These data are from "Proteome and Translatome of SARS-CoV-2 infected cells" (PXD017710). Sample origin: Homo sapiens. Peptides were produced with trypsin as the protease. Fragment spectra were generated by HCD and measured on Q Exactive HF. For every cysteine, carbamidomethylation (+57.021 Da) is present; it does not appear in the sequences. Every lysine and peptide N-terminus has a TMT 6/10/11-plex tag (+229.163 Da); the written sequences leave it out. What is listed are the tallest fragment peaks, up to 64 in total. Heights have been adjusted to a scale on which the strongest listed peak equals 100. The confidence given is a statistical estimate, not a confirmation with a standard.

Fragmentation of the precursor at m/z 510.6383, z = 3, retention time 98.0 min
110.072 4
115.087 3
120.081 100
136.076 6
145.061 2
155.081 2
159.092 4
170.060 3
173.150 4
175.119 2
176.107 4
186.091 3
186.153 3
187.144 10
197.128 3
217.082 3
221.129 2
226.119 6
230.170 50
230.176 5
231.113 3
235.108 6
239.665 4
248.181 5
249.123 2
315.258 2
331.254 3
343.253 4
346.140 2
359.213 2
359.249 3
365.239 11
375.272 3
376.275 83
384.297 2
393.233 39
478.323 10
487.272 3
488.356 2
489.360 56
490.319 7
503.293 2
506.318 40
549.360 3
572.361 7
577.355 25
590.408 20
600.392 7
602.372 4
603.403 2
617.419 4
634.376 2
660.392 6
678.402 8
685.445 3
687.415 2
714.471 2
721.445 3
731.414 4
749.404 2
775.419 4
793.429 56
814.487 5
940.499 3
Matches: {"YIATDFTLK": "99%"}
Mods: only the fixed ones | Formula: C67[13C]8H118N12[15N]2O19 | Monoisotopic mass: 1528.8907 Da | Cleavages seen: 8 of 8 | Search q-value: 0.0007 | From protein: Nardilysin (NRDC, O43847) | Observed mass: 1528.893 Da | Order not fixed by the main ion series: none
Assigned peaks:
mz,ion
120.08,F immonium
376.28,y1
793.43,b5
489.36,y2
230.17,tag ion
506.32,b2
393.23,b1
577.36,b3
590.41,y3
365.24,a1
478.32,a2
678.40,b4
660.39,b4-18
136.08,Y immonium
775.42,b5-18
940.50,b6
231.11,int(FT-18)
217.08,int(TD)
549.36,a3
359.25,y1-17
249.12,int(FT)
221.13,int(FT-28)
Likely interfering peptide: ALTSEIALLQSR, 3+, precursor 510.97. Ions: y1 175.12, y4 503.29, b4 602.37, y6 687.42, b5 731.41